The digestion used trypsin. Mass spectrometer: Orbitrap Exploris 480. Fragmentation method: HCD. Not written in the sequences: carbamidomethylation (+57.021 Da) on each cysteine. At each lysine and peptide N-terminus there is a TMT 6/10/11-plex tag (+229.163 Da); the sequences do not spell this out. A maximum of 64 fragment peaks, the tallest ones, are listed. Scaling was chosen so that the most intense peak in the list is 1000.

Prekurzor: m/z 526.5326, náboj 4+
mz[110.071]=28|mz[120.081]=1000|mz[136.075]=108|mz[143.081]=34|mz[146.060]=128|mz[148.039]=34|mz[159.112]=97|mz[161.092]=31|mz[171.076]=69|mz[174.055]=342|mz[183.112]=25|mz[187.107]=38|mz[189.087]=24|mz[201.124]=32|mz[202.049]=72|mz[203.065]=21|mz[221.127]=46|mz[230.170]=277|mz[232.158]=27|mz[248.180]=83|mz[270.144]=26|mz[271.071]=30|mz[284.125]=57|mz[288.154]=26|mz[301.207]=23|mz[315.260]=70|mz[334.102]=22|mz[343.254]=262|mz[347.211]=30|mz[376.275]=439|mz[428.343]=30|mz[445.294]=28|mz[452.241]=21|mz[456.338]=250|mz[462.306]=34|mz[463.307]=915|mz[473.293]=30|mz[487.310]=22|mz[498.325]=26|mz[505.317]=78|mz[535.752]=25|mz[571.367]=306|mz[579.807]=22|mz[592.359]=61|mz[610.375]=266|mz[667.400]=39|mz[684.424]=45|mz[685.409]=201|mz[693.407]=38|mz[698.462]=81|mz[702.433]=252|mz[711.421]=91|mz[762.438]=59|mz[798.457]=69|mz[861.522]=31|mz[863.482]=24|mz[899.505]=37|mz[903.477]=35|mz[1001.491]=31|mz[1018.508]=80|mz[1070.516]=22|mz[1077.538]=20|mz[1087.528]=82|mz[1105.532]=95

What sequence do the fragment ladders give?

Precursor record: m/z 526.5326 | charge 4+ | neutral mass 2102.101 Da.

y series | from C-terminus | start H2O + H+ (19.018):
y1 376.275: +357.257 = K(+229.16)
y2 463.307: +87.032 = S
y3 610.375: +147.068 = F
y4 711.421: +101.046 = T
y5 798.457: +87.036 = S
y6 899.505: +101.048 = T
Delta mass, final y ion to intact peptide (MH+): 1203.60 = an unresolved gap

b ladder as read from the N-terminus, with a proton (1.007) as the base:
b1 343.254: +342.247 = L/I with the terminal +229.16
b2 456.338: +113.084 = L/I
b3 571.367: +115.029 = D
b4 685.409: +114.042 = N
b ion 903.477: +218.068 = a gap consistent with A + M(+15.99), or M + S
b ion 1018.508: +115.031 = D
b ion 1105.532: +87.024 = S

b 1105.532 plus y 899.505 differs from the neutral mass plus two protons by 99.08 = V

Reading, N- to C-terminus: LLDN[218.068]DSVTSTFSK (unresolved stretches are given as masses). Each L may be isoleucine.

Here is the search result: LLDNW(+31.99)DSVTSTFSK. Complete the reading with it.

W(+31.99) accounts for the 218.068 gap (calc. 218.069).
Calculated mass 2102.094 Da; observed 2102.101 Da.

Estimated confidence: probable, 90%
Marked peaks: 120.08 -> F immonium | 463.31 -> y2 | 376.28 -> y1 | 571.37 -> b3 | 230.17 -> intact tag | 610.38 -> y3 | 343.25 -> b1 | 456.34 -> b2 | 685.41 -> b4 | 159.11 -> SV-CO internal | 1105.53 -> b7 | 711.42 -> y4 | 1087.53 -> b7-H2O | 1018.51 -> b6 | 315.26 -> a1 | 798.46 -> y5 | 171.08 -> TS-H2O internal | 592.36 -> y3-H2O | 667.40 -> b4-H2O | 693.41 -> y4-H2O | 187.11 -> SV internal | 899.51 -> y6 | 903.48 -> b5 | 201.12 -> VT internal | 161.09 -> TS-CO internal | 428.34 -> a2 | 347.21 -> y4-H2O++ | 445.29 -> y2-H2O | 232.16 -> y2++ | 270.14 -> SVT-H2O internal | 288.15 -> SVT internal | 183.11 -> VT-H2O internal | 189.09 -> TS internal | 334.10 -> W(+31.99)D internal | 203.07 -> DS internal | 1077.54 -> a7